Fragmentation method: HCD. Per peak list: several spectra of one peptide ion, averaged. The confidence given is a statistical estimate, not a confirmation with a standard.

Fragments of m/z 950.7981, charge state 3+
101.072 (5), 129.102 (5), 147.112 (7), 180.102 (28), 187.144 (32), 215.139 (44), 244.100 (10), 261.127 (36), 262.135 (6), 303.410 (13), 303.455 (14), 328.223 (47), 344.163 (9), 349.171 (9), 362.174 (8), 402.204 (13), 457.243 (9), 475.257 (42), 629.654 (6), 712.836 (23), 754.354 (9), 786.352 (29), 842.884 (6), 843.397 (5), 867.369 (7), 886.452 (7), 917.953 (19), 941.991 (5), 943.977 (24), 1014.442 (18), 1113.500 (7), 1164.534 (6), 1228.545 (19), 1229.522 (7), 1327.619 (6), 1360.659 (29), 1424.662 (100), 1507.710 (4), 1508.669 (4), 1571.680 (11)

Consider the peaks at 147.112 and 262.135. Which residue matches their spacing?
The interval measures 115.023 and matches aspartate (D), residue mass 115.027.

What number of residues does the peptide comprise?
The peptide is 23 residues long.

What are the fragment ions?
mz,ion
1424.662,y12
328.223,int(TII)
475.257,int(TIIM[Oxidation])
786.352,y13 2+
1360.659,y12-CH4SO
712.836,y12 2+
1228.545,y10
1014.442,y8
1571.680,y13
344.163,int(M[Oxidation]PV)
457.243,int(IM[Oxidation]PV)
349.171,y3
754.354,y13-CH4SO 2+
362.174,int(DVF)
1113.500,y9
867.369,y7
147.112,y1
842.884,y14 2+
262.135,y2
1327.619,y11
1164.534,y10-CH4SO
843.397,y14 2+ isotope
129.102,y1-H2O
1507.710,y13-CH4SO

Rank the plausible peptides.
ERMLMYKTIIM[Oxidation]PVDVFEM[Oxidation]ELSDK
Match confidence: 0.85
Other candidates: ERMLM[Oxidation]YKTIIMPVDVFEM[Oxidation]ELSDK (confidence 0.05); ERM[Oxidation]LMYKTIIMPVDVFEM[Oxidation]ELSDK (confidence 0.05)
The site of the modification is ambiguous.

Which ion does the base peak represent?
Assignment for m/z 1424.662: y12, i.e. the last 12 residues (PVDVFEMELSDK), charge 1+.

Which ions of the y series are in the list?
y1, y2, y3, y7, y8, y9, y10, y11, y12, y13 and y14.

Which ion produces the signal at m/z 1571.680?
m/z 1571.680: y13, the last 13 residues (MPVDVFEMELSDK), charge 1+.